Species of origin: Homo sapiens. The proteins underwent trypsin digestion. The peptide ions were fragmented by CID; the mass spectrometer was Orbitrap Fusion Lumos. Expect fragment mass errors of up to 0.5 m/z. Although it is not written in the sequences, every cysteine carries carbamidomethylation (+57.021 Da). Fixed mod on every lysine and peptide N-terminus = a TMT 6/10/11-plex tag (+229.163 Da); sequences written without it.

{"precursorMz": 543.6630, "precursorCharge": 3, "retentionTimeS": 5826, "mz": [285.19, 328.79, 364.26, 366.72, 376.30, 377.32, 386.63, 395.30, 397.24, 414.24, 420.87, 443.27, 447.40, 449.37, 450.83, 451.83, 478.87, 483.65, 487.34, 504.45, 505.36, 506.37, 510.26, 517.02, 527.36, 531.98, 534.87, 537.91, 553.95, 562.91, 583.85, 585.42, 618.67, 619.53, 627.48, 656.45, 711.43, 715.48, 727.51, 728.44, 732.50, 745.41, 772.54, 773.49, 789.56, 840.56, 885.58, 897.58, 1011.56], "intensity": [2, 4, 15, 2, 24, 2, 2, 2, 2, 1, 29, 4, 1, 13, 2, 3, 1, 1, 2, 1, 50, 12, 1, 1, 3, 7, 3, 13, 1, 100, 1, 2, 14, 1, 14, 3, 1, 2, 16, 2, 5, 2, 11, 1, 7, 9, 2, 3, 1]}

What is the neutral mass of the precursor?
In daltons, 1627.967, from (m/z − 1.00728) × 3.

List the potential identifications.
GVAQAALGNLEK - high, 99%

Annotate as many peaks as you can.
328.79 is b5 2+ | 364.26 is b6 2+ | 366.72 is y4 2+ | 376.30 is y1 | 377.32 is y1 isotope | 395.30 is y5 2+ | 420.87 is b7 2+ | 449.37 is b8 2+ | 451.83 is y6 2+ | 505.36 is y2 | 537.91 is precursor-H2O 3+ | 562.91 is b10 2+ | 627.48 is b11 2+ | 656.45 is b5 | 727.51 is b6 | 728.44 is b6 isotope | 732.50 is y4 | 772.54 is y5-NH3 | 773.49 is y5-NH3 isotope | 789.56 is y5 | 840.56 is b7 | 885.58 is y6-NH3 | 897.58 is b8

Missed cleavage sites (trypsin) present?
No missed sites.

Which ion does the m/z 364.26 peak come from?
Identity of m/z 364.26: b6 2+ - the first 6 residues (GVAQAA), charge 2+.

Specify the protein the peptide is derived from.
FK506-binding protein-like (FKBPL, Q9UIM3), residues 293 to 304.

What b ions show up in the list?
b5, b6, b7, b8, b10 and b11.